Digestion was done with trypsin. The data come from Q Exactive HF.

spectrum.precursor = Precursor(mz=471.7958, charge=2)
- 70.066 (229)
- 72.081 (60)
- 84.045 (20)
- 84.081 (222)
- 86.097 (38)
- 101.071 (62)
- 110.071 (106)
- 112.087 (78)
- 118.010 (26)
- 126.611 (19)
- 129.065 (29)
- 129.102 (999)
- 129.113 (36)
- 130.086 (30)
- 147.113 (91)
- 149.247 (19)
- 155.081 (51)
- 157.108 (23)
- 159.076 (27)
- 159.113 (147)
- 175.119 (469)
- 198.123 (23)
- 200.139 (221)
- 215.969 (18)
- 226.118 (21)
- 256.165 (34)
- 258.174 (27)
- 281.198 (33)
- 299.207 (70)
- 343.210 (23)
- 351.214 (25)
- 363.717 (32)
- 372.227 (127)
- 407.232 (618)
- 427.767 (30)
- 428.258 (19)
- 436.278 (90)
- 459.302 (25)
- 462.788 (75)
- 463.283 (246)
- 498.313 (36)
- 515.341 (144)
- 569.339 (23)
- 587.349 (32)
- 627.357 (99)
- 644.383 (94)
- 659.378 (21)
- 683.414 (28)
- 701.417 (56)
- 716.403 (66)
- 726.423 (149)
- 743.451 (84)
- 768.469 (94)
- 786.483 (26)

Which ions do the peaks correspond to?
72.08 = imm V; 84.05 = imm E-H2O; 84.08 = imm K-NH3; 86.10 = imm L/I; 112.09 = imm R-NH3; 129.11 = imm R; 157.11 = y1-H2O; 175.12 = y1; 200.14 = b2; 258.17 = y4++; 281.20 = b3-H2O; 299.21 = b3; 363.72 = y6-NH3++; 372.23 = y6++; 427.77 = y7-NH3++; 436.28 = y7++; 462.79 = prec-H2O++; 463.28 = prec-NH3++; 498.31 = y4-NH3; 515.34 = y4; 627.36 = y5-NH3; 644.38 = y5; 726.42 = y6-NH3; 743.45 = y6; 768.47 = b7

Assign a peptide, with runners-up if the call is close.
AKVEAIRR (secure, 99%)

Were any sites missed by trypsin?
Yes: after K2 and R7 (2 in all).